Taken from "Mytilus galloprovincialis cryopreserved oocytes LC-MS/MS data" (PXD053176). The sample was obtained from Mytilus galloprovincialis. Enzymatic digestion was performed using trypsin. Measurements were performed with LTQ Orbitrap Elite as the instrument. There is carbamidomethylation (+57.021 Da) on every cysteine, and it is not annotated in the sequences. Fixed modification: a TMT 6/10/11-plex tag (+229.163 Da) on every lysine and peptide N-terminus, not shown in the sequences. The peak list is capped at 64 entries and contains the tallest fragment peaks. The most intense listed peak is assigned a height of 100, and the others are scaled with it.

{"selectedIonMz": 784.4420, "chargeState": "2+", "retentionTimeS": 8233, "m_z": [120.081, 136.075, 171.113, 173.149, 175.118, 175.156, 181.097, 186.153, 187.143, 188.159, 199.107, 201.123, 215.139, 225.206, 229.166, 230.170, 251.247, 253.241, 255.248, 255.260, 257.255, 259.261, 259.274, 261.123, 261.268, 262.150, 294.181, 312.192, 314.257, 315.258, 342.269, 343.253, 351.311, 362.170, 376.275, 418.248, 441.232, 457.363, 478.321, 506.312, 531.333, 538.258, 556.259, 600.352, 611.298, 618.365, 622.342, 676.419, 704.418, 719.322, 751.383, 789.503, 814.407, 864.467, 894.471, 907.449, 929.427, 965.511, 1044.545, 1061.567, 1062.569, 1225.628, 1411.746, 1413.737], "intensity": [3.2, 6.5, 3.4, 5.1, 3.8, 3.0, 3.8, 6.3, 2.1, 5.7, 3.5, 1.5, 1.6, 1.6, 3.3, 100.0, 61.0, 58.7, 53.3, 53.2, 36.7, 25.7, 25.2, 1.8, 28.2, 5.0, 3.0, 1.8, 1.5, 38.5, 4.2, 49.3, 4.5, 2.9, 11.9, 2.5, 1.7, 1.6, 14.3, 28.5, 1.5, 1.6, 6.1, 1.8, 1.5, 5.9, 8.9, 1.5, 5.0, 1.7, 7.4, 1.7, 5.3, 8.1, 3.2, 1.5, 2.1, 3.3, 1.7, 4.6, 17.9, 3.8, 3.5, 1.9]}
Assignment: LYPTLEDMK
Chance of being right: 99%
Lower-ranked matches: none close
Calculated monoisotopic mass: 1566.8733 Da; Matched intensity: 42%; Bonds covered: 8 of 8; Source protein: Syntenin-1 (MGAL_10B005038, A0A8B6GFB3); Stretches of unproven order: none
Labelled peaks: 230.170 intact tag, 343.253 b1, 315.258 a1, 506.312 b2, 1062.569 y7, 478.321 a2, 376.275 y1, 622.342 y3, 864.467 y5, 751.383 y4, 136.075 imm. Y, 556.259 internal PTLED, 704.418 b4, 1061.567 b7, 1225.628 y8, 965.511 y6, 294.181 internal PTL-18, 362.170 internal YPT, 312.192 internal PTL, 441.232 internal PTLE, 676.419 a4